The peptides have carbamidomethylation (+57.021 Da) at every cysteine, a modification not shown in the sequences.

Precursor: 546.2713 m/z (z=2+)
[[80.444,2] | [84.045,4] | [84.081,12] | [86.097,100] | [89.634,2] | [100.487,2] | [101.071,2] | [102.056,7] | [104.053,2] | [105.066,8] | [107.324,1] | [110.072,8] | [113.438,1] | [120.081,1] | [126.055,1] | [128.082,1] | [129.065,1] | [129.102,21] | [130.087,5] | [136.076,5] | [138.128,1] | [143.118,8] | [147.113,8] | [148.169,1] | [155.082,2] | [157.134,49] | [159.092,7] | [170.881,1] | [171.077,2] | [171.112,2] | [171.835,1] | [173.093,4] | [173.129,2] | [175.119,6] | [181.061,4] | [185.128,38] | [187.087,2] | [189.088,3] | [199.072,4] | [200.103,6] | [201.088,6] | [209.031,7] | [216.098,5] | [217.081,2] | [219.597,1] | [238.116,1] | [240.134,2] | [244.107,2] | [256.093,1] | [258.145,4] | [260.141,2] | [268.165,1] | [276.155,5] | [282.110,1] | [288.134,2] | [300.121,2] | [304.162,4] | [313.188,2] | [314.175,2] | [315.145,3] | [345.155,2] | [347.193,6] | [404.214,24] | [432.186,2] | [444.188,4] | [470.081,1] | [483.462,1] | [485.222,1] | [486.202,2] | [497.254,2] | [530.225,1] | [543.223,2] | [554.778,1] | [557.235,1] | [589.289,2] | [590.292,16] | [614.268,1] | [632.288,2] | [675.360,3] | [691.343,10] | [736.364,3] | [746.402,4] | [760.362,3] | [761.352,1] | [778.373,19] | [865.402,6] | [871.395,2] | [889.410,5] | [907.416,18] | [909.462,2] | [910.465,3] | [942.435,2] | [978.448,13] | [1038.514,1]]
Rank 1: LAESTWGAEK - 0.99
Modifications: none
Formula: C48H74N12O17
Calculated monoisotopic mass: 1090.5295 Da
Bonds covered: 9 of 9
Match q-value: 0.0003
Protein's organism: Trichuris suis
Residues the ladder does not order: none
Peak annotations: imm. L/I at 86.10, a2 at 157.13, b2 at 185.13, y4 at 404.21, y1-H2O at 129.10, y7 at 778.37, y8 at 907.42, y5 at 590.29, y9 at 978.45, imm. K-NH3 at 84.08, y6 at 691.34, y1 at 147.11, imm. W at 159.09, imm. E at 102.06, y3 at 347.19, internal AE at 201.09, y8-H2O at 889.41, y2 at 276.16, y1-NH3 at 130.09, y2-H2O at 258.15, internal WGAE at 444.19, internal AE-CO at 173.09, imm. E-H2O at 84.05, internal ES-H2O at 199.07, y7-H2O at 760.36, internal ST at 189.09, internal WGA at 315.15, internal ES at 217.08, internal GA-CO at 101.07, internal TW at 288.13, internal ST-H2O at 171.08, internal WG at 244.11, b3 at 314.18, internal STWG at 432.19, internal TW-CO at 260.14, internal TWG at 345.16, y7-NH3 at 761.35, internal GA at 129.07

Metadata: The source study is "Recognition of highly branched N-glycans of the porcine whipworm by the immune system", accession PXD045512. Source species: Trichuris suis. Proteolysis was carried out with trypsin. Mass spectrometer: Q Exactive.